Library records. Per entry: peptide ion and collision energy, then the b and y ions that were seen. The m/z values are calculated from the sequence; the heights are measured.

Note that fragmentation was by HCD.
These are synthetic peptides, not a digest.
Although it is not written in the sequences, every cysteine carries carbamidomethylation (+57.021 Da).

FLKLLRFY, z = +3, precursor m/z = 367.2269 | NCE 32
182.081   6 (y1)
329.150   5 (y2)
386.266   3 (b6²⁺)
389.255   3 (b3)
420.261   11 (y6²⁺)
485.251   17 (y3)
502.339   7 (b4)
598.335   43 (y4)
711.419   100 (y5)
839.514   15 (y6)

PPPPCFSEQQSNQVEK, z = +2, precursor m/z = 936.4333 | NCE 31
147.113   7 (y1)
195.113   10 (b2)
276.155   11 (y2)
375.224   8 (y3)
503.282   3 (y4)
549.249   2 (b5)
617.325   3 (y5)
696.317   3 (b6)
704.357   5 (y6)
783.349   2 (b7)
790.854   14 (y13²⁺)
832.416   3 (y7)
839.380   100 (y14²⁺)
887.907   51 (y15²⁺)
912.392   5 (b8)
960.474   3 (y8)
1040.451   6 (b9)
1089.517   1 (y9)
1168.509   5 (b10)
1176.549   4 (y10)
1255.541   3 (b11)
1323.618   3 (y11)
1369.584   3 (b12)
1483.648   2 (y12)
1497.643   2 (b13)
1580.701   6 (y13)
1596.711   2 (b14)
1677.754   11 (y14)

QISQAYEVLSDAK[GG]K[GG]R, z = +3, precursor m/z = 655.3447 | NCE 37
175.119   22 (y1)
242.150   9 (b2)
329.182   6 (b3)
365.720   2 (y4²⁺)
417.257   13 (y2)
423.233   3 (y5²⁺)
457.241   3 (b4)
466.749   6 (y6²⁺)
523.291   5 (y7²⁺)
528.278   6 (b5)
659.395   16 (y3)
691.341   2 (b6)
730.432   52 (y4)
774.389   4 (b13²⁺)
820.384   5 (b7)
845.459   32 (y5)
932.491   100 (y6)
1045.575   60 (y7)
1144.643   22 (y8)
1273.686   15 (y9)
1436.749   6 (y10)
1507.786   4 (y11)

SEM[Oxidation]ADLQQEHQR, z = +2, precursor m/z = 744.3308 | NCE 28
175.119   29 (y1)
217.082   17 (b2)
303.178   42 (y2)
364.117   33 (b3)
435.154   17 (b4)
440.236   50 (y3)
469.744   8 (y7²⁺)
527.257   12 (y8²⁺)
550.181   42 (b5)
562.776   17 (y9²⁺)
569.279   38 (y4)
636.294   100 (y10²⁺)
663.265   21 (b6)
697.338   67 (y5)
700.815   8 (y11²⁺)
791.324   12 (b7)
825.396   83 (y6)
938.480   79 (y7)
1048.425   4 (b9)
1053.507   62 (y8)
1124.544   54 (y9)
1185.484   17 (b10)
1271.580   8 (y10)
1313.543   12 (b11)

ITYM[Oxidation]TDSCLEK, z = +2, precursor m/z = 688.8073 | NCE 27
147.113   7 (y1)
215.139   30 (b2)
276.155   7 (y2)
378.202   3 (b3)
389.239   4 (y3)
500.210   13 (y8²⁺)
525.238   8 (b4)
549.270   4 (y4)
581.741   100 (y9²⁺)
632.265   31 (y10²⁺)
636.302   15 (y5)
751.329   23 (y6)
852.377   75 (y7)
999.412   57 (y8)
1162.475   61 (y9)
1230.502   2 (b10)
1263.523   25 (y10)

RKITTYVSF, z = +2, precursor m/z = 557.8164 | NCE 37
166.086   97 (y1)
253.118   100 (y2)
285.203   3 (b2)
300.695   1 (b5²⁺)
382.227   8 (b6²⁺)
398.287   7 (b3)
431.761   1 (b7²⁺)
475.277   2 (b8²⁺)
499.335   11 (b4)
600.383   21 (b5)
763.446   89 (b6)
862.515   41 (b7)
949.547   10 (b8)

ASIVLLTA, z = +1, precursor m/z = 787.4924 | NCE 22
371.229   18 (b4)
417.271   9 (y4)
484.313   57 (b5)
516.339   6 (y5)
597.397   100 (b6)
698.445   70 (b7)

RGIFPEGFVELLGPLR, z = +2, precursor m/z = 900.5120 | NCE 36
175.119   100 (y1)
214.130   3 (b2)
327.214   11 (b3)
385.256   13 (y3)
442.277   31 (y4)
452.737   4 (b8²⁺)
474.282   29 (b4)
502.272   13 (b9²⁺)
555.361   13 (y5)
566.793   10 (b10²⁺)
571.335   3 (b5)
623.335   5 (b11²⁺)
663.874   7 (y12²⁺)
668.445   70 (y6)
700.378   39 (b6)
737.409   3 (y13²⁺)
757.399   18 (b7)
797.488   17 (y7)
896.556   17 (y8)
904.468   37 (b8)
1003.536   18 (b9)
1043.625   5 (y9)
1100.646   72 (y10)
1132.579   80 (b10)
1229.689   18 (y11)
1245.663   32 (b11)
1326.742   80 (y12)
1358.747   24 (b12)
1415.768   29 (b13)
1473.810   16 (y13)
1586.894   6 (y14)
1643.916   17 (y15)

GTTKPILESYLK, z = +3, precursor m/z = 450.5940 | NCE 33
147.113   40 (y1)
159.076   24 (b2)
260.197   48 (y2)
299.682   2 (b6²⁺)
376.713   2 (y6²⁺)
388.219   6 (b4)
423.260   22 (y3)
481.781   19 (y8²⁺)
485.272   13 (b5)
510.292   76 (y4)
545.829   4 (y9²⁺)
598.356   72 (b6)
639.335   100 (y5)
711.440   11 (b7)
752.419   44 (y6)
840.483   1 (b8)
865.503   8 (y7)
962.556   54 (y8)

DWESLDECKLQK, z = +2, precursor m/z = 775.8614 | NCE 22
147.113   29 (y1)
275.171   22 (y2)
302.114   83 (b2)
388.255   19 (y3)
431.156   47 (b3)
516.350   6 (y4)
518.188   26 (b4)
560.787   41 (y9²⁺)
625.308   81 (y10²⁺)
631.272   7 (b5)
638.779   4 (b10²⁺)
676.381   26 (y5)
702.809   13 (b11²⁺)
718.348   100 (y11²⁺)
746.299   12 (b6)
805.424   45 (y6)
875.342   5 (b7)
920.451   84 (y7)
1033.535   37 (y8)
1035.372   4 (b8)
1120.567   94 (y9)
1163.467   14 (b9)
1249.609   52 (y10)
1276.551   41 (b10)
1404.610   41 (b11)

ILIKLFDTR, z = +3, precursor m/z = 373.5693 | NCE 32
175.119   8 (y1)
227.175   6 (b2)
276.167   100 (y2)
390.224   13 (y6²⁺)
391.194   6 (y3)
446.766   1 (y7²⁺)
468.354   3 (b4)
538.262   23 (y4)
651.346   51 (y5)
779.441   27 (y6)
892.525   2 (y7)

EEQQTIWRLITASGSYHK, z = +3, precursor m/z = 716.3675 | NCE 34
147.113   39 (y1)
259.092   16 (b2)
284.172   43 (y2)
387.151   7 (b3)
425.706   6 (y8²⁺)
447.235   10 (y3)
515.210   4 (b4)
534.267   6 (y4)
536.265   16 (b8²⁺)
591.289   19 (y5)
616.841   19 (y11²⁺)
678.321   40 (y6)
709.881   76 (y12²⁺)
749.358   31 (y7)
766.423   37 (y13²⁺)
816.946   79 (y14²⁺)
850.405   100 (y8)
880.976   49 (y15²⁺)
915.421   10 (b7)
945.005   24 (y16²⁺)
963.489   15 (y9)
1076.573   10 (y10)
1184.606   9 (b9)